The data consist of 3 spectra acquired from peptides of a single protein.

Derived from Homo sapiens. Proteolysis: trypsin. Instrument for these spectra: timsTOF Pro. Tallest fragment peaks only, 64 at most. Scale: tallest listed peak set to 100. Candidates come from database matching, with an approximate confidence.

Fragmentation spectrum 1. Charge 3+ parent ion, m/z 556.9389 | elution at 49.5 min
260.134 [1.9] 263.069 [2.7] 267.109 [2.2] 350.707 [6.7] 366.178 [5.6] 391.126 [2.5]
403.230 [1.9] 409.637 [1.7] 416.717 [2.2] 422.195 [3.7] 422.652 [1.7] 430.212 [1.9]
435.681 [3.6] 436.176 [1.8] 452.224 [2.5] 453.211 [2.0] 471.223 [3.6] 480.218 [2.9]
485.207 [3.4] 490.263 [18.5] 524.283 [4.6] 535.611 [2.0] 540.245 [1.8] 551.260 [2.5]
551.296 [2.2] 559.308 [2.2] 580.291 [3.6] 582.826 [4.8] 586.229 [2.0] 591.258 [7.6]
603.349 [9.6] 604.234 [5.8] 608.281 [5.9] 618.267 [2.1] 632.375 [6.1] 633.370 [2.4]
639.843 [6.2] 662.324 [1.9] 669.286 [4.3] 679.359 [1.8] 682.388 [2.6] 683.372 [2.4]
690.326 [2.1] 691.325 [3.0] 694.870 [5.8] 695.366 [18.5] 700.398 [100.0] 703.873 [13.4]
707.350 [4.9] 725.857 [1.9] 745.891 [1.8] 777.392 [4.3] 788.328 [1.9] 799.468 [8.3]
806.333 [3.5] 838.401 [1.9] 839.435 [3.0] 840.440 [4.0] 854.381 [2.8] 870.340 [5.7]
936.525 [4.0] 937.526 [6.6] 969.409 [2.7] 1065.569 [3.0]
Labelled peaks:
| m/z | ion |
|---|---|
| 403.230 | y3 +LDR |
| 490.263 | y4 +S |
| 603.349 | y5 +L |
| 700.398 | y6 +P |
| 350.707 | y6(2+) |
| 799.468 | y7 +V |
| 936.525 | y8 +H |
| 1065.569 | y9 +E |
| 582.826 | y10(2+) +V |
| 639.843 | y11(2+) +N |
| 703.873 | y12(2+) +Q |
| 777.392 | y13(2+) +M[Oxidation] |
| 263.069 | b2 +N[Deamidated]M[Oxidation] |
| 391.126 | b3 +Q |
| 604.234 | b5 +NV |
| 870.340 | b7 +EH |
| 969.409 | b8 +V |
| 485.207 | b8(2+) |
| 682.388 | y6-H2O |
| 683.372 | y6-NH3 |
| 524.283 | y9-H2O(2+) |
| 694.870 | y12-H2O(2+) |
| 695.366 | y12-NH3(2+) |
| 540.245 | b5-CH4SO |
| 586.229 | b5-H2O |
| 669.286 | b6-CH4SO |
| 551.260 | precursor-NH3(3+) |
| 267.109 | EH internal |
| 366.178 | VEH internal |
| 471.223 | QNVE internal |
| 480.218 | NVEH internal |
Putative IDs: {"N[Deamidated]M[Oxidation]QNVEHVPLSLDR": "near certain, 99%"}

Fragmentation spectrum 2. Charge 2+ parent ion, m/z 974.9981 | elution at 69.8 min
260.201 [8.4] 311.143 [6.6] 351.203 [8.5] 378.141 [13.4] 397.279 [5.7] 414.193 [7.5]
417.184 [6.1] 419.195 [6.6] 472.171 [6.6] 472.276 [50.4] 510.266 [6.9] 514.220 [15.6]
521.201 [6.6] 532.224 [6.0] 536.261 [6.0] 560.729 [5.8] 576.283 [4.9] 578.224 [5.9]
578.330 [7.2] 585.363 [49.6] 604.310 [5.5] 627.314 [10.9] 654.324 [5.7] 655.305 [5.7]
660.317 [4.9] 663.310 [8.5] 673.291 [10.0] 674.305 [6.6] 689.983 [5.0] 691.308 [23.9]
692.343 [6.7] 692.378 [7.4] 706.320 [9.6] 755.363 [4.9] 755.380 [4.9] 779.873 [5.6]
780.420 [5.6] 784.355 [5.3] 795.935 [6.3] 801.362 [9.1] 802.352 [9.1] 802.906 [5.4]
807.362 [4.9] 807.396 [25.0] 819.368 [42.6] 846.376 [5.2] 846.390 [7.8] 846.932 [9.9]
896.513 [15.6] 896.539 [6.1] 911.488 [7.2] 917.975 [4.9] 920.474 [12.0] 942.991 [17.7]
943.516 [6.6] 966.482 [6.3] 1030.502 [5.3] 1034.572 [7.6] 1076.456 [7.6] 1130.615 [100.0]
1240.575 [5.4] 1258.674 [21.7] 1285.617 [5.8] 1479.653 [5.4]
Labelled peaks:
| m/z | ion |
|---|---|
| 351.203 | y3 +GFK |
| 578.330 | y5 +QV |
| 692.378 | y6 +N |
| 807.396 | y7 +D |
| 920.474 | y8 +L |
| 1130.615 | y10 +PL |
| 1258.674 | y11 +Q |
| 917.975 | y17(2+) |
| 578.224 | b7 |
| 691.308 | b8 +L |
| 819.368 | b9 +Q |
| 627.314 | b8-CH4SO |
| 673.291 | b8-H2O |
| 755.363 | b9-CH4SO |
| 801.362 | b9-H2O |
| 802.352 | b9-NH3 |
| 1240.575 | b13-NH3 |
| 663.310 | a8 |
| 942.991 | precursor-CH4SO(2+) |
| 966.482 | precursor-NH3(2+) |
| 419.195 | SAM[Oxidation]L internal |
Putative IDs: {"GGSASAM[Oxidation]LQPLLDNQVGFK": "near certain, 99%"}

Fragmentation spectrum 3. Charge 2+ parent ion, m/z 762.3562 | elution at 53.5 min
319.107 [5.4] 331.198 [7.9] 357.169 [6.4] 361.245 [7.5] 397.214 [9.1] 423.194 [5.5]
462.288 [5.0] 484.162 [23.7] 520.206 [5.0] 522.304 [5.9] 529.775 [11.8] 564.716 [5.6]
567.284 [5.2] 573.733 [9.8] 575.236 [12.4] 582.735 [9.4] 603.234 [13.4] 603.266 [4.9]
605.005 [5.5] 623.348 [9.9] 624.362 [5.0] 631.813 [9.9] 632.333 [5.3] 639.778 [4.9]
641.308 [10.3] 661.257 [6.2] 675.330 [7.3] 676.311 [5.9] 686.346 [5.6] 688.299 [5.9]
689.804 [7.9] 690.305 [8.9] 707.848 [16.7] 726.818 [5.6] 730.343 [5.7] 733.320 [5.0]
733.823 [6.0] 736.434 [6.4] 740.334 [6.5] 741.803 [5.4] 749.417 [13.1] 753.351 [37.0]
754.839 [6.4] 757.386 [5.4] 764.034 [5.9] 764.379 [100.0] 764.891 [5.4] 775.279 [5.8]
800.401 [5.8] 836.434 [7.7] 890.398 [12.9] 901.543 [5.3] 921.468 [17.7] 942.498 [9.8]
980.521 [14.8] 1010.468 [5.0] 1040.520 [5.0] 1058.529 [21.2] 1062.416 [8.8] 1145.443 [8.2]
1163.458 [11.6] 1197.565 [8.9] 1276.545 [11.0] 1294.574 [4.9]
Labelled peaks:
| m/z | ion |
|---|---|
| 361.245 | y3 +LTK |
| 462.288 | y4 +T |
| 749.417 | y6 +C[Propionamide]L |
| 921.468 | y8 +GD |
| 1058.529 | y9 +H |
| 529.775 | y9(2+) |
| 631.813 | y11(2+) +GF |
| 675.330 | y12(2+) +S |
| 319.107 | b3 +C[Propionamide]SG |
| 603.234 | b5 +FH |
| 775.279 | b7 +GD |
| 1062.416 | b9 +C[Propionamide]L |
| 1163.458 | b10 +T |
| 1276.545 | b11 +L |
| 1040.520 | y9-H2O |
| 1145.443 | b10-H2O |
| 575.236 | a5 |
| 753.351 | precursor-H2O(2+) |
| 484.162 | HGDC[Propionamide] internal |
Putative IDs: {"C[Propionamide]SGFHGDC[Propionamide]LTLTK": "near certain, 99%"}

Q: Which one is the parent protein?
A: Proteasome subunit beta type-1 (PSMB1, P20618).

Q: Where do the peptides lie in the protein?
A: CSGFHGDCLTLTK (82-94), GGSASAMLQPLLDNQVGFK (166-184), NMQNVEHVPLSLDR (185-198).

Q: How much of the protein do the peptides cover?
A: 19% of the sequence (46 out of 241 residues).